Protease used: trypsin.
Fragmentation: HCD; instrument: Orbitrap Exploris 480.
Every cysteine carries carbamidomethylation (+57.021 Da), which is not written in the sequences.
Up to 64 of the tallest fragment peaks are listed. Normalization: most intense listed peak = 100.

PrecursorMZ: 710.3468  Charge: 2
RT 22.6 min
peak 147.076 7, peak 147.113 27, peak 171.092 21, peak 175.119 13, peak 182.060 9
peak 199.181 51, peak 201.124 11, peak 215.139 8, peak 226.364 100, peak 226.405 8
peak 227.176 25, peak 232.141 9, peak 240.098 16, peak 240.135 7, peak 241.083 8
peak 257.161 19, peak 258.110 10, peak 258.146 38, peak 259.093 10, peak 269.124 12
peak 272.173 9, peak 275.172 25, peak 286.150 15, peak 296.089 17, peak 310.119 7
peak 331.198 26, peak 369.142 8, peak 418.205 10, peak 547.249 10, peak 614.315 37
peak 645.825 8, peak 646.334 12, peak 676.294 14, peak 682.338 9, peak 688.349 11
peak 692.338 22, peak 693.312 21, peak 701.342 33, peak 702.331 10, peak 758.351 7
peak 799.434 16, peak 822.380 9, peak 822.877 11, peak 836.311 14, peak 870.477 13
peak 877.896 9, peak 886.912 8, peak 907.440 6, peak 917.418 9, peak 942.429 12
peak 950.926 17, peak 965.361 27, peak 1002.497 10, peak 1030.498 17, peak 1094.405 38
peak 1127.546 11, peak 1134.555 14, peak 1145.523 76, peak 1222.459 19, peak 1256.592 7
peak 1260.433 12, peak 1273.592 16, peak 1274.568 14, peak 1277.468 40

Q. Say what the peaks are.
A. [(147.113, "y1"), (257.161, "y2-H2O"), (258.146, "y2-NH3"), (269.124, "b2-NH3"), (275.172, "y2"), (286.150, "b2"), (645.825, "y11++"), (701.342, "precursor-H2O++"), (917.418, "b8"), (1002.497, "a9"), (1030.498, "b9"), (1134.555, "y10"), (1145.523, "b10"), (1273.592, "b11")]

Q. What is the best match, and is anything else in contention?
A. ERPSSWSSLDQK
Assignment confidence: very strong, 99%

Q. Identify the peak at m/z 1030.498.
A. m/z 1030.498, ion b9, the first 9 residues (ERPSSWSSL), charge 1+.

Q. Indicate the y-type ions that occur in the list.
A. y1, y2, y10 and y11.

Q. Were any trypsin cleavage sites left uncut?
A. The peptide contains none.